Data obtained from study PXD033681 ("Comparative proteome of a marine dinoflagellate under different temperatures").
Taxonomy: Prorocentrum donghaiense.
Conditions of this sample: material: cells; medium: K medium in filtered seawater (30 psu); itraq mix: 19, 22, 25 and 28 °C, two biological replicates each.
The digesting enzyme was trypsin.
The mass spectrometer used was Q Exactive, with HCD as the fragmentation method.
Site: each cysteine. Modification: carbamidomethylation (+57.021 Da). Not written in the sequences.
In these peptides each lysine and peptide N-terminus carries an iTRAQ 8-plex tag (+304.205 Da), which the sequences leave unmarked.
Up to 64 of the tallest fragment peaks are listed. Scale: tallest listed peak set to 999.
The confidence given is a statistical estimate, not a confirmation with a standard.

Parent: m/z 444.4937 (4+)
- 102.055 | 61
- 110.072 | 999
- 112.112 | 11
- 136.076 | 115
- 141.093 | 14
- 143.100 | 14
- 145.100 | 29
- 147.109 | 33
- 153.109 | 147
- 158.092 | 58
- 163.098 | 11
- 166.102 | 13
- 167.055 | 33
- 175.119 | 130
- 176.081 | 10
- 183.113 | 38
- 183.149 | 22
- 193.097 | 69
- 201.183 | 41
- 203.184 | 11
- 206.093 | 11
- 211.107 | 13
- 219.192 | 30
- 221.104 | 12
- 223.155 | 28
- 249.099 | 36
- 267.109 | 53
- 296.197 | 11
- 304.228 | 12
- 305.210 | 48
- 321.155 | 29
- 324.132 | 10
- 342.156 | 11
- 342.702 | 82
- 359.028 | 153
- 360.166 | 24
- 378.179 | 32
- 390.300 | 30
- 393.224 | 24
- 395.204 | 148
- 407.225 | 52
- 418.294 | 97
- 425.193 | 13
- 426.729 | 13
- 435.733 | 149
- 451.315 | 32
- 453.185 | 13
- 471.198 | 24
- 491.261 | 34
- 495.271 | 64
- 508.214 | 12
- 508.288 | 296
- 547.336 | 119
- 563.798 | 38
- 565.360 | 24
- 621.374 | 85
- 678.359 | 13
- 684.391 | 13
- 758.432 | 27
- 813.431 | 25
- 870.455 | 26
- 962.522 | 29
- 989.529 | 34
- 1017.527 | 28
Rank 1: LEHEGFHILGYR
Assignment confidence: 99%
Not ruled out: none in contention
Error: -0.7 ppm
Share of listed intensity explained: 74%
Order not shown by the fragments: G10-Y11
Fragment ions:
Imm-E 102.055
Imm-H 110.072
Imm-Y 136.076
y1-NH3 158.092
y1 175.119
internal EH-H2O 249.099
internal EH 267.109
cleaved tag 305.210
y2-NH3 321.155
internal HEG 324.132
internal GFH 342.156
b3 2+ 342.702
y3-NH3 378.179
a1 390.300
y3 395.204
b4 2+ 407.225
b1 418.294
b5-H2O 2+ 426.729
b5 2+ 435.733
internal HEGF 471.198
y4-NH3 491.261
y4 508.288
b2 547.336
y5 621.374
b3 684.391
y6 758.432
b4 813.431
b5 870.455
y8 962.522
a6 989.529
b6 1017.527